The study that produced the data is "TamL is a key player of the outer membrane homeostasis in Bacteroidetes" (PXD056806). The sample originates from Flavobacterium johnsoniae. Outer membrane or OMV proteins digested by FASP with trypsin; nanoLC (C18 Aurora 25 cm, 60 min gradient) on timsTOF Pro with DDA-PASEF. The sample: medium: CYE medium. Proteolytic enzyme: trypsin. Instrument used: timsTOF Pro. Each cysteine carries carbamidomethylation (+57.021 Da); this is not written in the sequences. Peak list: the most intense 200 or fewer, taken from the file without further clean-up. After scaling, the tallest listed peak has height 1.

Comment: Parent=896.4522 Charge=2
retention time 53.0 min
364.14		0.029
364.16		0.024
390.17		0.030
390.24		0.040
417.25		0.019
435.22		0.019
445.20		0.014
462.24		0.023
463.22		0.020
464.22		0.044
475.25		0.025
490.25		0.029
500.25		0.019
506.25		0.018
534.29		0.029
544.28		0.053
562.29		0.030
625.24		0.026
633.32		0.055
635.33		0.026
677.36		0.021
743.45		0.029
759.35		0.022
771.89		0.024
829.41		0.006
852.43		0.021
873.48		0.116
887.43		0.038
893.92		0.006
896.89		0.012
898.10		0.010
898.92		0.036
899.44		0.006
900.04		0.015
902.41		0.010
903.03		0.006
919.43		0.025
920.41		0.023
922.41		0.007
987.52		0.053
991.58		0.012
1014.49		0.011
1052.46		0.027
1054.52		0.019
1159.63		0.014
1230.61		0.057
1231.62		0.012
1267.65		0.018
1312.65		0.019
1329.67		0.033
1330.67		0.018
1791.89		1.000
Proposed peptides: {"TDFVVAGDNMGPAKLEK": "high"}
Elemental formula: C78H126N20O26S | Calculated monoisotopic mass: 1790.8873 Da | Backbone bonds with an ion: 6 of 16 | Protein match: DNA ligase (ligA, A5FE87) | Position in protein: 630-646 | Protein's organism: Flavobacterium johnsoniae | Residues the ladder does not order: T1-F3, G7-D8, M10-K17
Matched peaks: {"873.48": "y8", "987.52": "y9", "1230.61": "y12", "1329.67": "y13", "364.14": "b3", "463.22": "b4", "562.29": "b5", "633.32": "b6", "919.43": "b9", "1312.65": "y13-NH3", "445.20": "b4-H2O", "544.28": "b5-H2O", "435.22": "a4", "887.43": "precursor-H2O^2+", "1791.89": "precursor", "417.25": "FVVA internal", "1231.62": "y12 isotope", "1330.67": "y13 isotope"}